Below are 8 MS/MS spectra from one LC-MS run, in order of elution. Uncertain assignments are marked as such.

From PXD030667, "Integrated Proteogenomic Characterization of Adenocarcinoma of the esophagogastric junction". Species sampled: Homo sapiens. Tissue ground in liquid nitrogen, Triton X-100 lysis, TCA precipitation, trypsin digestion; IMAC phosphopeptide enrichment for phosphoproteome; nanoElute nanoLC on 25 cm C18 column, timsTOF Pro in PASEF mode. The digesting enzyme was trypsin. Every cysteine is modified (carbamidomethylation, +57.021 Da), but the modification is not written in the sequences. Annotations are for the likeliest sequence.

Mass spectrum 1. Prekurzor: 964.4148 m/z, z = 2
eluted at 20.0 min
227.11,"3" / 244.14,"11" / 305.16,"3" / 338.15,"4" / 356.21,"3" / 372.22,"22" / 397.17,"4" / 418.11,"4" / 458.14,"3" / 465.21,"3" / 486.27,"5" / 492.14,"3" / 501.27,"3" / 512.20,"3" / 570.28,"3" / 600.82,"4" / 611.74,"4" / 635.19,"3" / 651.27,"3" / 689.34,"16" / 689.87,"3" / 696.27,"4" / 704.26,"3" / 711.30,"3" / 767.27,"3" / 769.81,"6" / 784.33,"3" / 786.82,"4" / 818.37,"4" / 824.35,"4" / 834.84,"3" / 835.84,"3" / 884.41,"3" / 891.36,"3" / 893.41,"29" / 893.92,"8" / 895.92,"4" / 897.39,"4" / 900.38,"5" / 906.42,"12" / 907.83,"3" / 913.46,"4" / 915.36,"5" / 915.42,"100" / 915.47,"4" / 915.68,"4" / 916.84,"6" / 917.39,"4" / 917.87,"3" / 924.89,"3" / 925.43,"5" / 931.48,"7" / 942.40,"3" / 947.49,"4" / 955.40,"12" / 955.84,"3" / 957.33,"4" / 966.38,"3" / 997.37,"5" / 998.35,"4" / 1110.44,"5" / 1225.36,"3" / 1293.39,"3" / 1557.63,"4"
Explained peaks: 244.14 b2; 372.22 y3; 501.27 y4; 611.74 b11-NH3++; 689.34 y6; 769.81 b14-H2O++; 891.36 b16++; 913.46 y8-H2O; 915.42 precursor-H3PO4++; 931.48 y8; 955.40 precursor-H2O++; 997.37 b9; 1110.44 b10
First choice: SRPTSEGS(+79.97)DIESTEPQK (prob. 0.40) / SRPTS(+79.97)EGSDIESTEPQK (prob. 0.25) / SRPT(+79.97)SEGSDIESTEPQK (prob. 0.10) / SRPTSEGSDIES(+79.97)TEPQK (prob. 0.05) / anything else (prob. 0.20)

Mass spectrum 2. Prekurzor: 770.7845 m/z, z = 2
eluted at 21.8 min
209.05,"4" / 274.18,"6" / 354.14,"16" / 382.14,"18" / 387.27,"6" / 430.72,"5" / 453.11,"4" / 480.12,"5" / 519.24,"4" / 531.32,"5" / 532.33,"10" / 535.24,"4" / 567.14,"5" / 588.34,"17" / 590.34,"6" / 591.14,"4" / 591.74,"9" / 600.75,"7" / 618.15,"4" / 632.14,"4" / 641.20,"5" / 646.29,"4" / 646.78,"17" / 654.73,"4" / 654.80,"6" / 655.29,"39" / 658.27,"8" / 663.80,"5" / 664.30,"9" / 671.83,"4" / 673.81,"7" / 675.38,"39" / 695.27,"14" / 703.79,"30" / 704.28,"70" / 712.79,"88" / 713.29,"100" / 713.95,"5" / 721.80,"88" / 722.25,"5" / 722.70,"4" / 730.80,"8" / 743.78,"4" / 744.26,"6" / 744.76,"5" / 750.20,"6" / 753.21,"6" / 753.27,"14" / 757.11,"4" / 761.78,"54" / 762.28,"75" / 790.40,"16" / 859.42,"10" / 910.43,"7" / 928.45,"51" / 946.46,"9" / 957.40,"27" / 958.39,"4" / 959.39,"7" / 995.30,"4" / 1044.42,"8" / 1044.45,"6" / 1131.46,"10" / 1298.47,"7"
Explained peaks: 274.18 y2; 387.27 y3; 480.12 b4-NH3; 531.32 y5; 567.14 b5-NH3; 588.34 y6; 600.75 y12-H3PO4++; 675.38 y7; 721.80 precursor-H3PO4++; 761.78 precursor-H2O++; 762.28 precursor-NH3++; 790.40 y8; 859.42 y9-H3PO4; 946.46 y10-H3PO4; 957.40 y9; 1044.45 y10; 1131.46 y11; 1298.47 y12
First choice: QNS(+79.97)SSS(+79.97)DSGGSIVR (prob. 0.95) / QNSS(+79.97)SS(+79.97)DSGGSIVR (prob. 0.05)

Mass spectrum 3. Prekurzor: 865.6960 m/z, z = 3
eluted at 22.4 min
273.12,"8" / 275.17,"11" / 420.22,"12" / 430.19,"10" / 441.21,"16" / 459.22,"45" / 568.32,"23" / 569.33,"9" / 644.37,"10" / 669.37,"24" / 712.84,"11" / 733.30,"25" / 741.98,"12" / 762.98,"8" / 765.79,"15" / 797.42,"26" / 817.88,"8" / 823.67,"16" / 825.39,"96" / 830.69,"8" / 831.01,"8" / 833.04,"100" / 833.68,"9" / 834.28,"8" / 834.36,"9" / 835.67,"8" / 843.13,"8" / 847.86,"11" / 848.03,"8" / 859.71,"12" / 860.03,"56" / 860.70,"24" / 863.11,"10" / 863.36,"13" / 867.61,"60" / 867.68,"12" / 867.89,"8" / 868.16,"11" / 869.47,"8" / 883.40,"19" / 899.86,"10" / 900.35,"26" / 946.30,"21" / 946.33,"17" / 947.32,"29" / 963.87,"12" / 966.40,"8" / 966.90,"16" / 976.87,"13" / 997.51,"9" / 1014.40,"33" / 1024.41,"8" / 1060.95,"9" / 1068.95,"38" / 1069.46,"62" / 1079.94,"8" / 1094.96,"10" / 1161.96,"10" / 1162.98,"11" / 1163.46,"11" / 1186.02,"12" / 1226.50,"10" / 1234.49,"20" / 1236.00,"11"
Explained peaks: 275.17 y2; 420.22 b3; 644.37 y5; 765.79 b12++; 825.39 y13++; 833.04 precursor-H3PO4+++; 860.03 precursor-NH3+++; 966.40 y15++; 966.90 y15++ 13C
First choice: KYQEDS(+79.97)DPERSDYEEQQLQK (prob. 0.85) / anything else (prob. 0.15)

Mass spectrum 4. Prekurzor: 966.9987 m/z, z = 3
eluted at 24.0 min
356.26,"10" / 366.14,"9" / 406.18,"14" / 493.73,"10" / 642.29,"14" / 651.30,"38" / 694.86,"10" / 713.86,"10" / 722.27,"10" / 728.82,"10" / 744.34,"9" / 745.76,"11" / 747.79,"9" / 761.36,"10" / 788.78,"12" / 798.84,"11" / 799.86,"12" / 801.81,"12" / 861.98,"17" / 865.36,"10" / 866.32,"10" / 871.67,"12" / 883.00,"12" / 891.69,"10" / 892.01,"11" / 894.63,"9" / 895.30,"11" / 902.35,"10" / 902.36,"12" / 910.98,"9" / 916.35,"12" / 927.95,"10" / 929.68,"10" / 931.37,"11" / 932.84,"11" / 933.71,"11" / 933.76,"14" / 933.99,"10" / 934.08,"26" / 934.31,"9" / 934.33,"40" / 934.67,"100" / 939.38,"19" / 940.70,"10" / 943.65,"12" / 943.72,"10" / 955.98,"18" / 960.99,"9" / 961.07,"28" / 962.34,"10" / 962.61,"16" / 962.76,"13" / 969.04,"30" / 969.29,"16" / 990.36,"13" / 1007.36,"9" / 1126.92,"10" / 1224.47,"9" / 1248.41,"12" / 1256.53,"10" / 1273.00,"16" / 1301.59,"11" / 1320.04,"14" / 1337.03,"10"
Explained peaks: 934.33 precursor-H3PO4+++; 934.67 precursor-H3PO4+++ 13C; 960.99 precursor-H2O+++; 962.34 y15++
First choice: AFGES(+79.97)STESDEEEEEGCGHT(+79.97)HCVR (prob. 0.10) / AFGESS(+79.97)TESDEEEEEGCGHT(+79.97)HCVR (prob. 0.10) / AFGESSTES(+79.97)DEEEEEGCGHT(+79.97)HCVR (prob. 0.10) / AFGES(+79.97)S(+79.97)TESDEEEEEGCGHTHCVR (prob. 0.05) / anything else (prob. 0.65)

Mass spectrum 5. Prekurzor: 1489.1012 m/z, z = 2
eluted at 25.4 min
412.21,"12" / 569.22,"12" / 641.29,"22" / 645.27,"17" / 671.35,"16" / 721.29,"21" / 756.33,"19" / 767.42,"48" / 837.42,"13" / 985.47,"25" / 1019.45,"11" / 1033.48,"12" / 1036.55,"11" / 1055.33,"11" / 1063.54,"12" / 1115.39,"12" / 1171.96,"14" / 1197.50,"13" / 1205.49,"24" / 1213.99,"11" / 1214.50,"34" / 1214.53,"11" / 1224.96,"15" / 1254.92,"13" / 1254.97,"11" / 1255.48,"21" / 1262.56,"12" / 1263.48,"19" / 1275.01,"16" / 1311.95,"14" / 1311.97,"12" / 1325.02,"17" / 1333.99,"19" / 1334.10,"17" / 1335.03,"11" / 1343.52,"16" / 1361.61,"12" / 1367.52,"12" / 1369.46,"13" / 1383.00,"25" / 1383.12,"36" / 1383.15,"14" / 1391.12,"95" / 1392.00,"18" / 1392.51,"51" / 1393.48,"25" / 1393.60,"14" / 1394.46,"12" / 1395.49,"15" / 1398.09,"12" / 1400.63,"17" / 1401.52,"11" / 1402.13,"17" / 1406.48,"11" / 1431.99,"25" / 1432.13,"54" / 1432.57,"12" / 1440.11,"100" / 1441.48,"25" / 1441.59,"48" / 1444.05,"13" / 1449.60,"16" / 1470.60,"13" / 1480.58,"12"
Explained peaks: 412.21 internal-KPGE; 641.29 y5; 756.33 y6; 767.42 b7; 985.47 y8; 1254.92 y20-NH3++; 1311.97 y21++; 1367.52 y22-NH3++; 1432.57 y23++; 1440.11 precursor-H3PO4++; 1480.58 precursor-NH3++
First choice: LLKPGEEPS(+79.97)EYT(+79.97)DEEDTKDHNKQD (prob. 0.40) / LLKPGEEPS(+79.97)EY(+79.97)TDEEDTKDHNKQD (prob. 0.30) / LLKPGEEPSEY(+79.97)T(+79.97)DEEDTKDHNKQD (prob. 0.20)

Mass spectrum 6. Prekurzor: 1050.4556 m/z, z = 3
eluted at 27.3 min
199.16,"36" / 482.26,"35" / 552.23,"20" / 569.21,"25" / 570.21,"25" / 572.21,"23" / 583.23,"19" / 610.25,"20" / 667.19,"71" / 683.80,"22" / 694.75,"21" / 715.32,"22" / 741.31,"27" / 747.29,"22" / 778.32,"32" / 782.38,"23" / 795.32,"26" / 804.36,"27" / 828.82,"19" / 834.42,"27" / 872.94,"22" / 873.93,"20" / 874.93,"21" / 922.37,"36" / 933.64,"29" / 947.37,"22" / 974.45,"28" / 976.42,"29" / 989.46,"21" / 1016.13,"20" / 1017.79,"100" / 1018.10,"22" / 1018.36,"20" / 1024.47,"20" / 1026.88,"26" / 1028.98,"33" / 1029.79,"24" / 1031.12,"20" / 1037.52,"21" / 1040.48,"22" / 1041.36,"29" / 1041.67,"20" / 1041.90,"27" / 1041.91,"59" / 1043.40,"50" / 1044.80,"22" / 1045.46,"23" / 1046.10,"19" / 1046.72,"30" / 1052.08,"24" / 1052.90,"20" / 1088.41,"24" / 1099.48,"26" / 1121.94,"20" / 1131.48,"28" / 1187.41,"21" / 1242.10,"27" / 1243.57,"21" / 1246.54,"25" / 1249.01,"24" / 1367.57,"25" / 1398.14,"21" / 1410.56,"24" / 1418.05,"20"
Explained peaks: 482.26 internal-PSTPV; 552.23 y4; 569.21 b6-H3PO4; 667.19 b6; 694.75 b15-NH3++; 795.32 b17++; 834.42 y7; 872.94 y17++; 1017.79 precursor-H3PO4+++; 1044.80 precursor-NH3+++; 1242.10 y26++; 1246.54 y12-NH3
First choice: S(+79.97)HMSGSPGPGGSNTAPSTPVIGGSDKPGM(+15.99)EEK (prob. 0.50) / anything else (prob. 0.50)

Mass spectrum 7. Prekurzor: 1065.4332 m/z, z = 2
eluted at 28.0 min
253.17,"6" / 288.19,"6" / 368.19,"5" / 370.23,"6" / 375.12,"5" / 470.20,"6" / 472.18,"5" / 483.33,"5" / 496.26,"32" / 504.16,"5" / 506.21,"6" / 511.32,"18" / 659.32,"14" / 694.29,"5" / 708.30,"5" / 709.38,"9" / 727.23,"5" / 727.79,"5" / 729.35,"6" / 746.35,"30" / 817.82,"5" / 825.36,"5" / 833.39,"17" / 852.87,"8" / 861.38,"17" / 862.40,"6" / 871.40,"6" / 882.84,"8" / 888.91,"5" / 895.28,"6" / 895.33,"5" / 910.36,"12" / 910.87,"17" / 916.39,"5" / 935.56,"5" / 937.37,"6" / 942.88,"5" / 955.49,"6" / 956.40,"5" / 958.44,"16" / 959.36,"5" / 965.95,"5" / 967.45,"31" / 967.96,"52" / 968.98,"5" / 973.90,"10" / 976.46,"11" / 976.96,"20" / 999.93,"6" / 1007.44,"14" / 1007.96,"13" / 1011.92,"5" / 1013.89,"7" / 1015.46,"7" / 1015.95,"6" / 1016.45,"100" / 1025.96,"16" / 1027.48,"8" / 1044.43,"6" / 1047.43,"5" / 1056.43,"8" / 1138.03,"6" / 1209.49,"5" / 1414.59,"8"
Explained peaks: 483.33 a5; 496.26 y4; 511.32 b5; 659.32 y5; 709.38 b7-H3PO4; 746.35 y6; 833.39 y7; 910.36 y16-H3PO4++; 910.87 y16-H3PO4++ 13C; 959.36 y16++; 1016.45 precursor-H3PO4++; 1056.43 precursor-H2O++
First choice: LVNALS(+79.97)EDT(+79.97)GHSSYPSHR (prob. 0.85) / anything else (prob. 0.15)

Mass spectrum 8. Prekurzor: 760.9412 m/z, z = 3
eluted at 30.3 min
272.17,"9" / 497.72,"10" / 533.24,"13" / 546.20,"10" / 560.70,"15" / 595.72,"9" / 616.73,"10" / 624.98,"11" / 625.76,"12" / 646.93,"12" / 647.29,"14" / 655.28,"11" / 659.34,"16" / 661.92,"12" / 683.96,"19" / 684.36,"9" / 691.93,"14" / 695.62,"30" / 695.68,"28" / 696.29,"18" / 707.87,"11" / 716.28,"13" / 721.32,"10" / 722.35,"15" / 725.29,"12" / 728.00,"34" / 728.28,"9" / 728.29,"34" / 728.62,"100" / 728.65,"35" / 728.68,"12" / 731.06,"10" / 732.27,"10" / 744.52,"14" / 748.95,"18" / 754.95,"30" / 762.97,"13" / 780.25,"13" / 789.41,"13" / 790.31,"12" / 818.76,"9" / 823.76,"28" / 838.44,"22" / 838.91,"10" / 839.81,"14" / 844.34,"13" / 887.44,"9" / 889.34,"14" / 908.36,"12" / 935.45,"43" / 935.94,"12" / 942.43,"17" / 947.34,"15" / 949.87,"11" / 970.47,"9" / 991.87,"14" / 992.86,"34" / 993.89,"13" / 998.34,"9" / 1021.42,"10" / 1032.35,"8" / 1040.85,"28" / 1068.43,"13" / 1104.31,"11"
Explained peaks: 272.17 y2; 546.20 b9++; 595.72 y10++; 722.35 y6; 728.29 precursor-H3PO4+++; 754.95 precursor-H2O+++; 780.25 b13++; 823.76 b14++; 889.34 b7; 908.36 y16-H3PO4++; 991.87 y17-H3PO4++; 1021.42 y9-H3PO4; 1032.35 y17-NH3++; 1040.85 y17++
First choice: LSS(+79.97)SDRYSDAS(+79.97)DDSFSEPR (prob. 0.45) / LSSS(+79.97)DRYSDAS(+79.97)DDSFSEPR (prob. 0.15) / LSSSDRYS(+79.97)DAS(+79.97)DDSFSEPR (prob. 0.10) / LSSSDRY(+79.97)SDAS(+79.97)DDSFSEPR (prob. 0.05) / anything else (prob. 0.25)